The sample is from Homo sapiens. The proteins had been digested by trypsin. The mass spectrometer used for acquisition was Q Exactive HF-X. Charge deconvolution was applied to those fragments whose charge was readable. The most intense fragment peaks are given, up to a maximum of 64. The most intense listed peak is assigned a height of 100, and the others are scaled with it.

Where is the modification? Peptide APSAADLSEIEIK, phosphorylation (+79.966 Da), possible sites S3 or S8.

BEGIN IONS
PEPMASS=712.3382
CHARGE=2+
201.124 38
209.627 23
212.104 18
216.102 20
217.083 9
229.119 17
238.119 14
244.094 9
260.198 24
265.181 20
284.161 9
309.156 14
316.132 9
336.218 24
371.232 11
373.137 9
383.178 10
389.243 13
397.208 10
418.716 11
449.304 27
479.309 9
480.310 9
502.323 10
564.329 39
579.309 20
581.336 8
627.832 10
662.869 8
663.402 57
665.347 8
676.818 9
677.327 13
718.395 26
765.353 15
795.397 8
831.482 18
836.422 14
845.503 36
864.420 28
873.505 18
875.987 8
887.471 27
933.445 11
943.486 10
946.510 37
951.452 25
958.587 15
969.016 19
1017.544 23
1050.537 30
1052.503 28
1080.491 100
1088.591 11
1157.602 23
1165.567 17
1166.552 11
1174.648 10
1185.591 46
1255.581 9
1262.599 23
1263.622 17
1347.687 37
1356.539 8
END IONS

APS[Phospho]AADLSEIEIK, modified at S3. The modification must be on S3, not on S8, to fit y6 at 718.395, y8 at 946.510 and y9 at 1017.544.

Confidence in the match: near certain
Marked peaks: {"y2": 260.198, "y3": 389.243, "y4": 502.323, "y6": 718.395, "y7": 831.482, "y8": 946.510, "y9": 1017.544, "y10": 1088.591, "y11": 1255.581, "y12^2": 676.818, "y3-H2O": 371.232, "y11-H3PO4": 1157.602, "y11-H3PO4^2": 579.309, "y12-H3PO4^2": 627.832, "b3-H3PO4": 238.119, "b4-H3PO4": 309.156, "y12^2 13C": 677.327}